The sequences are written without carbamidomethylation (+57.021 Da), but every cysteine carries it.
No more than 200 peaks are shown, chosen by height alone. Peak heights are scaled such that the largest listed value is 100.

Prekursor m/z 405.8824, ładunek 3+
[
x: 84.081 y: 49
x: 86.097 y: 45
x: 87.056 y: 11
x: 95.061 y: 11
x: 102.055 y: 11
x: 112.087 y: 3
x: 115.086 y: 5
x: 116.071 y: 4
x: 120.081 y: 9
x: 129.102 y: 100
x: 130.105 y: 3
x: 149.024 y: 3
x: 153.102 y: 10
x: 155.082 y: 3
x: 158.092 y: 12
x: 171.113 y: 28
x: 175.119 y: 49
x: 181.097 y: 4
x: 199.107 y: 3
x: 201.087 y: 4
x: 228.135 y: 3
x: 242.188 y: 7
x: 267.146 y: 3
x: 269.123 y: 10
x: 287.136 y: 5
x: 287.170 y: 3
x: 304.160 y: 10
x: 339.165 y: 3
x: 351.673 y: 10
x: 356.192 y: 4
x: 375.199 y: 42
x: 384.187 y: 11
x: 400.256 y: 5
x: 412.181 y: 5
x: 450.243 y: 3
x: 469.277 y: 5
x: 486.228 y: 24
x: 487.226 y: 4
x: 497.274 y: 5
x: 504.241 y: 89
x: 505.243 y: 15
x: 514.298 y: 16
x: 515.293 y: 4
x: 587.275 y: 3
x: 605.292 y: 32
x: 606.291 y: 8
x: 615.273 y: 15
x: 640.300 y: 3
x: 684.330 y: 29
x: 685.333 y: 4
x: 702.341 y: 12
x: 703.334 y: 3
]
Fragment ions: y(1) (175.119) | y(2) (304.160) | y(3) (375.199) | y(4) (504.241) | y(5) (605.292) | y(6) (702.341) | y(6) 2+ (351.673) | b(2) (242.188) | b(4) (400.256) | b(5) (514.298) | y(1)-NH3 (158.092) | y(2)-NH3 (287.136) | y(4)-H2O (486.228) | y(5)-H2O (587.275) | y(6)-H2O (684.330) | b(5)-NH3 (497.274) | int(PT-CO) (171.113) | int(PT-H2O) (181.097) | int(PT) (199.107) | int(EA) (201.087) | int(KAS) (287.170) | K-NH3 immonium (84.081) | L/I immonium (86.097) | N immonium (87.056) | E immonium (102.055) | R-NH3 immonium (112.087) | y(4) isotope (505.243) | y(5) isotope (606.291) | y(6)-H2O isotope (685.333)
Proposed sequence: LKASNPTEAER - almost certain
Calculated monoisotopic mass: 1214.6255 Da; Precursor error: -0.1 ppm; Explained intensity: 71%; Backbone bonds with an ion: 8 of 10; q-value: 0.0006; Species: Dreissena polymorpha; Observed mass: 1214.625 Da; Residues the ladder does not order: L1-K2, A3-S4

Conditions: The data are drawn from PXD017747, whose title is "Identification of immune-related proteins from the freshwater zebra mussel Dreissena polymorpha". Sample from Dreissena polymorpha. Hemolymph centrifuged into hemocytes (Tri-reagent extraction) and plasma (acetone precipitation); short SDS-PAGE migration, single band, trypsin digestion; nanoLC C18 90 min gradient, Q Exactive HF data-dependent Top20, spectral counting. Digested with trypsin. Note that the instrument was Q Exactive HF.